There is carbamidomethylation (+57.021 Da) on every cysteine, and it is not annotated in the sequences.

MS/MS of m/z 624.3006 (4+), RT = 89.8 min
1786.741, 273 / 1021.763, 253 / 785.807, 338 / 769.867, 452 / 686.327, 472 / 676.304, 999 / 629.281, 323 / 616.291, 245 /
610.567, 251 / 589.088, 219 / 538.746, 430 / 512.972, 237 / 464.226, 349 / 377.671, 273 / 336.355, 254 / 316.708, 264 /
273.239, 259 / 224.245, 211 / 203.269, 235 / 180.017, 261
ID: ANIRDNHDGTYLVSYVPDMTGR
P(correct): 0.60
Competing matches: other [0.40]
Marked peaks: 464.226 -> y(4) | 676.304 -> y(6) | 629.281 -> b(11)^2 | 538.746 -> b(10)-H2O^2 | 769.867 -> b(14)-H2O^2

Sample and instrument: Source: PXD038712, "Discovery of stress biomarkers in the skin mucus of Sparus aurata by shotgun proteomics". The sample comes from Sparus aurata. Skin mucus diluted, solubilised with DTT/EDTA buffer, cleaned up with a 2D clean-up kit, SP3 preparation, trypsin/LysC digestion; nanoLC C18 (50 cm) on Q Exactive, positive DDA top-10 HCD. Sample conditions: material: skin mucus; treatment: hypoxia. enzyme=trypsin. Recorded on Q Exactive.